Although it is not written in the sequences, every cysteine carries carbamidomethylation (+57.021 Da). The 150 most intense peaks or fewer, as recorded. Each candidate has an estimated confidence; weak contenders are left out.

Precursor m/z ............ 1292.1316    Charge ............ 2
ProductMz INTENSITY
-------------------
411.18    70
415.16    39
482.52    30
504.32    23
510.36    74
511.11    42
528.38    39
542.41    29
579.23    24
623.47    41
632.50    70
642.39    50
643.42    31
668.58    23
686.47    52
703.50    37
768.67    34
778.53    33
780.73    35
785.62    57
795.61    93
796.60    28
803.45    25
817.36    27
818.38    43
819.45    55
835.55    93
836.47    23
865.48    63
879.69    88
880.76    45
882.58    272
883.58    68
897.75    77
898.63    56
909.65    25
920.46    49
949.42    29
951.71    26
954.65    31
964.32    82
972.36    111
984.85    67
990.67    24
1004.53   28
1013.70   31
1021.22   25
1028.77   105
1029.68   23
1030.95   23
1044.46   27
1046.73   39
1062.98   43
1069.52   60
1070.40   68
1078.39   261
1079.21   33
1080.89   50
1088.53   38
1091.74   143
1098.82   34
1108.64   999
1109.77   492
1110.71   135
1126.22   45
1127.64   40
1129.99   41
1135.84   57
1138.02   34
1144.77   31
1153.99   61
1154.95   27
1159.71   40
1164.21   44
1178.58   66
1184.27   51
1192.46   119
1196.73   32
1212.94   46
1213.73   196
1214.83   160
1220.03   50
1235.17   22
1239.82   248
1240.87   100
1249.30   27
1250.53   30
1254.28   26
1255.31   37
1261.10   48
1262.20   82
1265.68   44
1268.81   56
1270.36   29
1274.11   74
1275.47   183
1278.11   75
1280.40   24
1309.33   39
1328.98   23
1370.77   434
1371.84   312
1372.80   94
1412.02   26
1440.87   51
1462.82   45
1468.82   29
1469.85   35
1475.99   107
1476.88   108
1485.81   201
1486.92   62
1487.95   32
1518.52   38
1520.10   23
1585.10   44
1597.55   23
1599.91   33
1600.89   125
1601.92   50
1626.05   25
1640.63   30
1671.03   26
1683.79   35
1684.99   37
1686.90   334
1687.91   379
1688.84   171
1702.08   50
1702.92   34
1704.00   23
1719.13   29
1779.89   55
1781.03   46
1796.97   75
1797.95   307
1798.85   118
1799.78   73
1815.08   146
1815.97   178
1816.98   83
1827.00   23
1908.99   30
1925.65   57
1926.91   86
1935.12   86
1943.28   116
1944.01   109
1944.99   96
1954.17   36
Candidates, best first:
  SILDVIKQSNDMMPESYKELSR 0.99
PTMs: none
Molecular formula: C110H183N29O38S2
Bonds covered: 15 of 21
Species: Bacillus subtilis
Stretches of unproven order: S1-I2, L3-D4, P14-E15, E19-R22
Annotated peaks:
1108.64 y9
1109.77 y9 M+1
1370.77 y11
1687.91 y14 M+1
1686.90 y14
1371.84 y11 M+1
1797.95 y15-NH3
882.58 y7
1078.39 y18²⁺
1239.82 y10
1485.81 y12
1213.73 b11
1815.97 y15 M+1
1214.83 b11 M+1
1815.08 y15
1091.74 y9-NH3
1192.46 y20²⁺
1798.85 y15-NH3 M+1
972.36 y16²⁺
1476.88 b13 M+1
1475.99 b13
1028.77 y17²⁺
1240.87 y10 M+1
795.61 y6
879.69 b8-H2O
897.75 b8
1796.97 y15-H2O
510.36 b5-H2O
632.50 y5
883.58 y7 M+1
1486.92 y12 M+1
898.63 b8 M+1
1702.08 b15
623.47 b6-H2O
528.38 b5
1702.92 b15 M+1
1098.82 b10
778.53 y6-NH3
1599.91 y13
1196.73 b11-NH3
1468.82 y12-NH3
796.60 y6 M+1
504.32 y4

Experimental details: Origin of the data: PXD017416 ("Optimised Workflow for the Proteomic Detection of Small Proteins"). Source organism: Bacillus subtilis subsp. subtilis str. 168. The protein sample was treated with trypsin for digestion. Fragmented using CID. Fragment masses are of low resolution, good to about 0.5 m/z.